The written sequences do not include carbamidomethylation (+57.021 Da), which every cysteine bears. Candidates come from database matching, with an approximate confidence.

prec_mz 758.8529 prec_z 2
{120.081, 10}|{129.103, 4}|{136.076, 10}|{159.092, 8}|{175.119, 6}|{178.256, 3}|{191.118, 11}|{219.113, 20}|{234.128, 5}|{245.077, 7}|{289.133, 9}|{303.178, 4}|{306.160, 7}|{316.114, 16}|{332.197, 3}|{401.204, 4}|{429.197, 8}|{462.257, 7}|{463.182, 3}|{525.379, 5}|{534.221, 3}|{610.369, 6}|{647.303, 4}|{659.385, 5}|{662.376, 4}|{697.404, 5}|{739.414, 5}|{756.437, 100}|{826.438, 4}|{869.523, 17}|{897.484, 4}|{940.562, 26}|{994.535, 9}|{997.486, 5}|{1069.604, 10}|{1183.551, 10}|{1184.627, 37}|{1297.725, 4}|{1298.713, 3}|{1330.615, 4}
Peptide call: WFGEGYDSISLDK
Probability correct: 90%
Elemental formula: C70H97N15O23; Intensity explained: 17%; Cleavages seen: 5 of 12; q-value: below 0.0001; Source protein: Mannonate dehydratase (uxuA, Q2RLC8); Location: 7-19; Organism: Moorella thermoacetica; Residues the ladder does not order: G3-E4, G5-D7, S8-I9, S10-K13
Annotated peaks:
y11: 1183.551
imm(F): 120.081
imm(Y): 136.076
imm(W): 159.092
a2: 306.160
y4: 462.257
y9: 997.486
y1-H2O: 129.103
y12: 1330.615
y6: 662.376
Probable second peptide in the scan: FAIDEALPGSLVAGR (2+), giving y1 175.119, b2 219.113, y3 303.178, b3 332.197, b6 647.303, y7 659.385, y8 756.437, y9 869.523, y10 940.562, y11 1069.604, y12 1184.627

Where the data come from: Derived from Moorella thermoacetica ATCC 39073. Sample conditions: strain: ATCC 39073. The sample was digested using trypsin. Acquisition details: instrument Orbitrap Fusion Lumos, fragmentation HCD.